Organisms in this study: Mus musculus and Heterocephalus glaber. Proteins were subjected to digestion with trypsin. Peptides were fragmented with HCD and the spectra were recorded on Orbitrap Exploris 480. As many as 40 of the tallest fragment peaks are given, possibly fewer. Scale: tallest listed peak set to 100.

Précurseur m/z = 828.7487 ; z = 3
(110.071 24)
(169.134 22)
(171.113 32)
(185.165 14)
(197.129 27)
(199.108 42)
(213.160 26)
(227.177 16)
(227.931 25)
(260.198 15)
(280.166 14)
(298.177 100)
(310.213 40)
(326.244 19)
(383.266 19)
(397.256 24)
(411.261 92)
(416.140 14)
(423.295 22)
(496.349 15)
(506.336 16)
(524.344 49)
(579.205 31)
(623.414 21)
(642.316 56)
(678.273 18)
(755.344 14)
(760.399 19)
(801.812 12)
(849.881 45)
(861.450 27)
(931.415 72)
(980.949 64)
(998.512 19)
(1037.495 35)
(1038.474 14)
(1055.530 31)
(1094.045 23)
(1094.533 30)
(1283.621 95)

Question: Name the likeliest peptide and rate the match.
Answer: TPVLIVYGDQDPMGHTSFEHLK [very high]

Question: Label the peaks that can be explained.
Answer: Imm-H 110.071 | int. PV-CO 169.134 | a2 171.113 | int. VL-CO 185.165 | int. PV 197.129 | b2 199.108 | int. VL 213.160 | int. LI 227.177 | y2 260.198 | b3-H2O 280.166 | b3 298.177 | int. PVL 310.213 | int. VLI 326.244 | a4 383.266 | y3 397.256 | b4 411.261 | int. GDQD 416.140 | int. PVLI 423.295 | a5 496.349 | b5-H2O 506.336 | b5 524.344 | b6 623.414 | y11++ 642.316 | y13-NH3++ 755.344 | y6 760.399 | y15++ 849.881 | y7 861.450 | y16++ 931.415 | y17++ 980.949 | y8 998.512 | y18++ 1037.495 | y9 1055.530 | y11 1283.621